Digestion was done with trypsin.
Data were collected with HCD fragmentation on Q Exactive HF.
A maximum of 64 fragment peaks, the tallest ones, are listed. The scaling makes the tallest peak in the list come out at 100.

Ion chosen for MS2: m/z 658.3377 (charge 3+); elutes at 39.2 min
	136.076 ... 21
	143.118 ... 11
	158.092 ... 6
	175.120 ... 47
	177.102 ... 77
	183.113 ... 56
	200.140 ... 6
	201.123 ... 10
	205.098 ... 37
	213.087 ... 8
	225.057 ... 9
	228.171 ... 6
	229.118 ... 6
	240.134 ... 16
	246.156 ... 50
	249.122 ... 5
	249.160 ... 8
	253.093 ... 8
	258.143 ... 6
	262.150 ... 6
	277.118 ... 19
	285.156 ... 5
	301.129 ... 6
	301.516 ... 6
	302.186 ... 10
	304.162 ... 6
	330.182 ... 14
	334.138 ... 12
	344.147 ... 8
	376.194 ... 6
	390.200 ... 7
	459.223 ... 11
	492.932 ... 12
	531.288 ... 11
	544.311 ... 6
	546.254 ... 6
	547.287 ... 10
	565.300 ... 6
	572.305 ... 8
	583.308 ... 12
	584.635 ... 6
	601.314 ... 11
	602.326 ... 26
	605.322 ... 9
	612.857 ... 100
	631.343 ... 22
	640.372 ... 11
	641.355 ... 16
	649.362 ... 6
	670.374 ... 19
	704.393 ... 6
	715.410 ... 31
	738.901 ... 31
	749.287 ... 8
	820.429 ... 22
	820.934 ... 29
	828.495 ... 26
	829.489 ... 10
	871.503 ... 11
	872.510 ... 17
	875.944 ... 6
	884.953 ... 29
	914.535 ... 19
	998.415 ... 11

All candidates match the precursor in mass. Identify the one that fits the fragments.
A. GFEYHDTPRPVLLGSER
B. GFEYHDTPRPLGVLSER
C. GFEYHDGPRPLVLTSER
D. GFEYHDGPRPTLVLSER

C, namely GFEYHDGPRPLVLTSER. Counting the matched b and y ions gives 10 for A, 10 for B, 13 for C and 11 for D.

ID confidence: 0.99
Fragment ions:
mz,ion
136.08,Y immonium
158.09,y1-NH3
175.12,y1
177.10,a2
205.10,b2
249.12,internal FE-CO
253.09,internal HD
277.12,internal FE
301.13,internal YH
304.16,y2
334.14,b3
547.29,y14(3+)
605.32,y5
612.86,y11(2+)
670.37,y12(2+)
704.39,y6
738.90,y13(2+)
749.29,b6
820.43,y14(2+)
820.93,y14(2+) iso1
875.94,y15-H2O(2+)
884.95,y15(2+)
914.54,y8